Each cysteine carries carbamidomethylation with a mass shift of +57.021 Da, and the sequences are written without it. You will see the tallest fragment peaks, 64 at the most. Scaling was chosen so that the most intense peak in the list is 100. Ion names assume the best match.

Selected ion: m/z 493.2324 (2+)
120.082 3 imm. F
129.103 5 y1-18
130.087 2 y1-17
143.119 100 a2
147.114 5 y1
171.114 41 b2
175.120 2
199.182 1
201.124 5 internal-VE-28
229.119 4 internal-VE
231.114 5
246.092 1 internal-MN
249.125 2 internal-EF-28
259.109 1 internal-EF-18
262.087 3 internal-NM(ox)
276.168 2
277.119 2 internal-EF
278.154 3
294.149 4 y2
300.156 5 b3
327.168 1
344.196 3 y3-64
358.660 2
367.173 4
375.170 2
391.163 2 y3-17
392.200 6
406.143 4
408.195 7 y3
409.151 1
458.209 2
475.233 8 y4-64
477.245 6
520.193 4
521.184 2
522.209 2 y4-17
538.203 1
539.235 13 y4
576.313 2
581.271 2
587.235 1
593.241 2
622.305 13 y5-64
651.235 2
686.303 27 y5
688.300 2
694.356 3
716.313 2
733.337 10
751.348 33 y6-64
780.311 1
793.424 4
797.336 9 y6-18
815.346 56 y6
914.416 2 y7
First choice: AVEFMNM(ox)K (0.55); AVEFM(ox)NMK (0.45)
Positional isomers that this scan does not fully resolve.
Organism: Homo sapiens

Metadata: Origin (species): Homo sapiens. enzyme=trypsin. Frag. method: HCD.